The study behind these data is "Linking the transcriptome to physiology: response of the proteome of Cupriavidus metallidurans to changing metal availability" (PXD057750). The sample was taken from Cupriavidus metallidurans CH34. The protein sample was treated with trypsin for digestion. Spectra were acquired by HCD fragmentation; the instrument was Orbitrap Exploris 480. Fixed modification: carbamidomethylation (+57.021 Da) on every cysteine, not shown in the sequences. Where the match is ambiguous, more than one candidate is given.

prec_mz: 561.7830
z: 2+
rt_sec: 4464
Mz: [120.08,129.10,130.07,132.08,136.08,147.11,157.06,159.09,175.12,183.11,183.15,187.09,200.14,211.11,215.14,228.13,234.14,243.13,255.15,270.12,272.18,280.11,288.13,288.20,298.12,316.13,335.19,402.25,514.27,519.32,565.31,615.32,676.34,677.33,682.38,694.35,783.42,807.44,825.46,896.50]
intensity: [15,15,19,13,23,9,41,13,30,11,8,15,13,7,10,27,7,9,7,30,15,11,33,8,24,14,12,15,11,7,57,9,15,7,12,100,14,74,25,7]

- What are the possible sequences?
  EWIEYNIR, probability 0.99

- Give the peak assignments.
  175.12: y1 | 288.20: y2 | 402.25: y3 | 565.31: y4 | 694.35: y5 | 807.44: y6 | 316.13: b2 | 676.34: y5-18 | 298.12: b2-18 | 288.13: a2 | 215.14: int(IE-28) | 243.13: int(IE) | 136.08: Imm-Y | 159.09: Imm-W
Likely interfering peptide: LNLTYAITSK, 2+, precursor 562.32. Ions: 147.11: y1 | 228.13: b2 | 234.14: y2 | 335.19: y3 | 519.32: y5 | 682.38: y6 | 783.42: y7